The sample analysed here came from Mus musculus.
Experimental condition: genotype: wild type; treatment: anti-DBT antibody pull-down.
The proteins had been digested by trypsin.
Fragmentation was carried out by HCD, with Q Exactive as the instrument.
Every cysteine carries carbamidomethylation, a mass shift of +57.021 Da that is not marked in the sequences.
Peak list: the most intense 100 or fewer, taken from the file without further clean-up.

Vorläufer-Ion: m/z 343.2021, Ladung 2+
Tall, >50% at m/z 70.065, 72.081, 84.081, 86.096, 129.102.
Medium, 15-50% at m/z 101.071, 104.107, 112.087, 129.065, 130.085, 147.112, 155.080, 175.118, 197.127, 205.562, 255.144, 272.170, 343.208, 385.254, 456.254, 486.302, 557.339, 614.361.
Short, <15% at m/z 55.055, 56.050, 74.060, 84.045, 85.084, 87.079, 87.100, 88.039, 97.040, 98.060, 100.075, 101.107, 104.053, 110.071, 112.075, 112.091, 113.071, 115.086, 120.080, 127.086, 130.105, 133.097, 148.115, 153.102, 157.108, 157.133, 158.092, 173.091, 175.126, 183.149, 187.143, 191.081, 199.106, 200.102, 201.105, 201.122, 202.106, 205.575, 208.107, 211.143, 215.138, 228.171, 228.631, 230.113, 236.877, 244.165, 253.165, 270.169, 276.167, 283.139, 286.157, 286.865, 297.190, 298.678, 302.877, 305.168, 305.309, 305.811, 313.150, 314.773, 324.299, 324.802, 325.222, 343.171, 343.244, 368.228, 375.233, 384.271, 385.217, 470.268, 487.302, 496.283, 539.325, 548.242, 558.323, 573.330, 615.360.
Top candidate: AGATIPR (firm, 99%)
PTMs: none | Backbone bonds with an ion: 6 of 6 | Protein match: Papilin (Papln, Q9EPX2) | Organism: Mus musculus
What each peak is: imm P (70.065) | imm T (74.060) | imm L/I (86.096) | imm L/I iso1 (87.100) | a2 (101.071) | imm R-NH3 (112.087) | b2 (129.065) | int. AT-H2O (155.080) | y1-H2O (157.108) | y1-NH3 (158.092) | int. AT (173.091) | y1 (175.118) | int. IP-CO (183.149) | int. TI-CO (187.143) | int. TI-H2O (197.127) | b3 (200.102) | int. IP (211.143) | int. TI (215.138) | int. GAT (230.113) | y2-NH3 (255.144) | y5-H2O^2 (270.169) | y2 (272.170) | b4-H2O (283.139) | y6-H2O^2 (298.678) | y3-NH3 (368.228) | y3 (385.254) | y4 (486.302) | y4 iso1 (487.302) | y5-H2O (539.325) | y5 (557.339) | y6 (614.361) | y6 iso1 (615.360)